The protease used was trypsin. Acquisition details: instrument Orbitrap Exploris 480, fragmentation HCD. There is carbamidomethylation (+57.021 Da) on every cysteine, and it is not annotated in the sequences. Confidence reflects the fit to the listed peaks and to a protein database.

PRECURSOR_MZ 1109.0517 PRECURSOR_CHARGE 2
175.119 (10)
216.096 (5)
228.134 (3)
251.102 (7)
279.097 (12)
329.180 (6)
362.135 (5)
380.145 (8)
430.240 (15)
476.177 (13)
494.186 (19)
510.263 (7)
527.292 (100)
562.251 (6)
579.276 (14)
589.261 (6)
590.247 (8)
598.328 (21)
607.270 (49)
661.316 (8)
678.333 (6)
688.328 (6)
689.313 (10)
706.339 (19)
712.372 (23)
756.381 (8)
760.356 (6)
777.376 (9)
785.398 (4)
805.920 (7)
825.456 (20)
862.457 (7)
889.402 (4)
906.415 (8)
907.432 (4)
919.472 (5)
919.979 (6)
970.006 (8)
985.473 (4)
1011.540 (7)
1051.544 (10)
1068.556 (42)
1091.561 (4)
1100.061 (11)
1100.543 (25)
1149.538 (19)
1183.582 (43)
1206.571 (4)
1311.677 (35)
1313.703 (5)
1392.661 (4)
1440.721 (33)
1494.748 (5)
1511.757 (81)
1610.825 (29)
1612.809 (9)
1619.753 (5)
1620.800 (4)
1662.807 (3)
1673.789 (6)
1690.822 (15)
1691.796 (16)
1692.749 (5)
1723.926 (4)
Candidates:
#1 DYTNLVAEKDGWLNAPPGTR (near certain, 99%)
PTMs: none
Precursor mass error: +1.2 ppm
Explained intensity: 87%
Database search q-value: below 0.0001
Neutral mass: 2216.089 Da
Order not fixed by the main ion series: P17-T19
What each peak is:
175.119 (10) <y1>
216.096 (5) <int. TN>
228.134 (3) <int. NL>
251.102 (7) <a2>
279.097 (12) <b2>
329.180 (6) <int. TNL>
362.135 (5) <b3-H2O>
380.145 (8) <b3>
430.240 (15) <y4>
476.177 (13) <b4-H2O>
494.186 (19) <b4>
510.263 (7) <y5-NH3>
527.292 (100) <y5>
562.251 (6) <none>
579.276 (14) <a5>
589.261 (6) <b5-H2O>
590.247 (8) <b5-NH3>
598.328 (21) <y6>
607.270 (49) <b5>
661.316 (8) <none>
678.333 (6) <none>
688.328 (6) <b6-H2O>
689.313 (10) <b6-NH3>
706.339 (19) <b6>
712.372 (23) <y7>
756.381 (8) <y14^2>
760.356 (6) <b7-NH3>
777.376 (9) <b7>
785.398 (4) <none>
805.920 (7) <y15^2>
825.456 (20) <y8>
862.457 (7) <y16^2>
889.402 (4) <none>
906.415 (8) <b8>
907.432 (4) <none>
919.472 (5) <y17^2>
919.979 (6) <y17^2+i>
970.006 (8) <y18^2>
985.473 (4) <none>
1011.540 (7) <y9>
1051.544 (10) <y19^2>
1068.556 (42) <y10>
1091.561 (4) <none>
1100.061 (11) <none>
1100.543 (25) <p-NH3^2>
1149.538 (19) <b10>
1183.582 (43) <y11>
1206.571 (4) <b11>
1311.677 (35) <y12>
1313.703 (5) <none>
1392.661 (4) <none>
1440.721 (33) <y13>
1494.748 (5) <none>
1511.757 (81) <y14>
1610.825 (29) <y15>
1612.809 (9) <none>
1619.753 (5) <b14>
1620.800 (4) <none>
1662.807 (3) <none>
1673.789 (6) <b15-NH3>
1690.822 (15) <none>
1691.796 (16) <none>
1692.749 (5) <none>
1723.926 (4) <none>